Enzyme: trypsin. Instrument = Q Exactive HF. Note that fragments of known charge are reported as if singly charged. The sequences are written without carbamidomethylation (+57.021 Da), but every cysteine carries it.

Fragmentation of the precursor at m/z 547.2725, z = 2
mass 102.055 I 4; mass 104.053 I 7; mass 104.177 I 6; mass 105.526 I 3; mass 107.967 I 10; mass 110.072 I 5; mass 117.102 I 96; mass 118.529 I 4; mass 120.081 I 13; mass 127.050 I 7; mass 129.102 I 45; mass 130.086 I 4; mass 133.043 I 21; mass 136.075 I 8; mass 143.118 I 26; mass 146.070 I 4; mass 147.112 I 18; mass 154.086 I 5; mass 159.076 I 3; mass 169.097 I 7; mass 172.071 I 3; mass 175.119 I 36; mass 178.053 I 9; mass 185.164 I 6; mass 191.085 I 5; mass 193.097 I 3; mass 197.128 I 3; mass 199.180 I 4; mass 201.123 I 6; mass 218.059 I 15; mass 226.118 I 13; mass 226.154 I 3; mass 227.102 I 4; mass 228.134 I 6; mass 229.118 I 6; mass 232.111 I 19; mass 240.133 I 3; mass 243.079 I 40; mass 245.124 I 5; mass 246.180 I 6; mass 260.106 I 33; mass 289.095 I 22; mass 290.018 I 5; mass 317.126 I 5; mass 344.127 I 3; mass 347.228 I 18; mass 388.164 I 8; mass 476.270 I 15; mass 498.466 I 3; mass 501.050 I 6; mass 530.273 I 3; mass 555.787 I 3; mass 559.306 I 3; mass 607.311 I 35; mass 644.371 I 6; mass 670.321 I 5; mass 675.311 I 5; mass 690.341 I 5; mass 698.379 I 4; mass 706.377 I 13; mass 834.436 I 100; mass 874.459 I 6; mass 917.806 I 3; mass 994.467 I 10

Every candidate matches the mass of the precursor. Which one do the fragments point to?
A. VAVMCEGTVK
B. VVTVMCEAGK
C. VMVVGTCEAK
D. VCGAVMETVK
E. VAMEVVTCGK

The answer is D, VCGAVMETVK.

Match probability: 0.99
Peak identities: [(834.436, "y8"), (129.102, "y1-H2O"), (607.311, "y5"), (260.106, "b2"), (289.095, "internal CGA"), (133.043, "imm(C(cam))"), (232.111, "a2"), (147.112, "y1"), (347.228, "y3"), (476.270, "y4"), (706.377, "y6"), (994.467, "y9"), (388.164, "b4"), (104.053, "imm(M)"), (228.134, "internal GAV"), (246.180, "y2"), (317.126, "b3"), (130.086, "y1-NH3"), (102.055, "imm(E)")]